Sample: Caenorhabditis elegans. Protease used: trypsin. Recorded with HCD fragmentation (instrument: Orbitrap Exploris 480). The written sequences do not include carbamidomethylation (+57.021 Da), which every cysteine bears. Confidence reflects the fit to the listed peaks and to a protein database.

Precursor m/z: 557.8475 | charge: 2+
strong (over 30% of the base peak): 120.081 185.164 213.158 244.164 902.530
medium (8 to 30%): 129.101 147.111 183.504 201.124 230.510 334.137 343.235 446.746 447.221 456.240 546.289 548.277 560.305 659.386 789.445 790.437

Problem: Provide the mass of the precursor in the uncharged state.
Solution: Result 1113.680 Da; calc: (m/z − 1.00728) × 2.

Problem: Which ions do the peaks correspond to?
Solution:
  147.111 y1
  244.164 y2
  343.235 y3
  789.445 y7
  902.530 y8
  213.158 b2
  659.386 b6
  129.101 y1-H2O
  185.164 a2
  334.137 internal GEF
  447.221 internal IGEF
  120.081 imm F

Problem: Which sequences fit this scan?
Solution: LVIGEFIVPK
How sure: 0.99

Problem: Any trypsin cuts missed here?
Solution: Missed cleavages: none.

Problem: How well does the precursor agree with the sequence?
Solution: The computed m/z is 557.8472; the error is therefore +0.6 ppm.

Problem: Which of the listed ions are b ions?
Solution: b2 and b6.

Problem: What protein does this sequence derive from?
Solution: Bromodomain adjacent to zinc finger domain protein 2 (baz-2, Q23590), residues 394 to 403.